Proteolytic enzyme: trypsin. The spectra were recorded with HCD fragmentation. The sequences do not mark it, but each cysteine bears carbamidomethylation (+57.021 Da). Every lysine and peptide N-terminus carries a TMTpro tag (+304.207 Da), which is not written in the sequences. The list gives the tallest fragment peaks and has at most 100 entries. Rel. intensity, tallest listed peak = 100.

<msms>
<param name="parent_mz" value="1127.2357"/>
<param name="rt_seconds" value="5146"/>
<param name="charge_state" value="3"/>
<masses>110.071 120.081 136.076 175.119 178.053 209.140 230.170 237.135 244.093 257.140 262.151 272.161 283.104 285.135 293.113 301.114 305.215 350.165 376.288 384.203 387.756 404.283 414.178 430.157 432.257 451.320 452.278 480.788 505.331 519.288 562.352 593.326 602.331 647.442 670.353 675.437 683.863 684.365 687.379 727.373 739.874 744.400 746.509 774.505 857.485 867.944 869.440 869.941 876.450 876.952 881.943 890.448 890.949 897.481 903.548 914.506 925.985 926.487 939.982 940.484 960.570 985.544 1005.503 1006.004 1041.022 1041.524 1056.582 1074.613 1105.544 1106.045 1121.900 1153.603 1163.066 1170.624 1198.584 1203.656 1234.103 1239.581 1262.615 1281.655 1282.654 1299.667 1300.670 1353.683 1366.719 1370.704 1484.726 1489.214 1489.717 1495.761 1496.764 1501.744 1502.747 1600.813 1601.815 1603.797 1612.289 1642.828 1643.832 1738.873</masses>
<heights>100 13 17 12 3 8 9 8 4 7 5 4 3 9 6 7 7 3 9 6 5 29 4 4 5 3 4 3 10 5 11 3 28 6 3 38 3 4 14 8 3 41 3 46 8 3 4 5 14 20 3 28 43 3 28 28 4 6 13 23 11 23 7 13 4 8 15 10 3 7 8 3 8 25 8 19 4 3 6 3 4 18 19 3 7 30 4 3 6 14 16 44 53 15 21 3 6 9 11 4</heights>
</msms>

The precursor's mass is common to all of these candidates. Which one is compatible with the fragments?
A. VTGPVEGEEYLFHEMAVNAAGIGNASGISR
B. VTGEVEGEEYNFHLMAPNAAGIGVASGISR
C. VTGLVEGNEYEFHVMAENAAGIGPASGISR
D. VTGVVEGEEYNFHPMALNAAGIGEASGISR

C, that is, VTGLVEGNEYEFHVMAENAAGIGPASGISR. Matched ions (b and y): 8 for A, 7 for B, 33 for C and 8 for D.

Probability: 99%
Marked peaks:
- 175.119: y1+
- 262.151: y2+
- 432.257: y4+
- 519.288: y5+
- 687.379: y7+
- 744.400: y8+
- 857.485: y9+
- 914.506: y10+
- 985.544: y11+
- 1056.582: y12+
- 1170.624: y13+
- 1299.667: y14+
- 1370.704: y15+
- 1501.744: y16+
- 1600.813: y17+
- 869.440: y18++
- 404.283: b1+
- 505.331: b2+
- 562.352: b3+
- 675.437: b4+
- 774.505: b5+
- 903.548: b6+
- 960.570: b7+
- 1074.613: b8+
- 1203.656: b9+
- 1366.719: b10+
- 1495.761: b11+
- 1642.828: b12+
- 890.448: b13++
- 939.982: b14++
- 1005.503: b15++
- 1041.022: b16++
- 1105.544: b17++
- 670.353: y7-NH3+
- 727.373: y8-NH3+
- 897.481: y10-NH3+
- 1153.603: y13-NH3+
- 1281.655: y14-H2O+
- 1353.683: y15-NH3+
- 1484.726: y16-NH3+
- 881.943: b13-NH3++
- 376.288: a1+
- 647.442: a4+
- 746.509: a5+
- 209.140: int(HV-CO)
- 237.135: int(HV)
- 244.093: int(NE)
- 257.140: int(FH-CO)
- 272.161: int(TGL)
- 283.104: int(EGN-H2O)
- 285.135: int(FH)
- 293.113: int(EY)
- 301.114: int(EGN)
- 384.203: int(FHV)
- 414.178: int(EFH)
- 430.157: int(EGNE)
- 110.071: immonium H
- 120.081: immonium F
- 136.076: immonium Y
- 305.215: cleaved tag
- 869.941: y18++ isotope
- 890.949: b13++ isotope
- 940.484: b14++ isotope
- 1006.004: b15++ isotope
- 1041.524: b16++ isotope
- 1106.045: b17++ isotope
- 1282.654: y14-H2O+ isotope
- 1300.670: y14+ isotope
- 1496.764: b11+ isotope
- 1502.747: y16+ isotope
- 1601.815: y17+ isotope
- 1643.832: b12+ isotope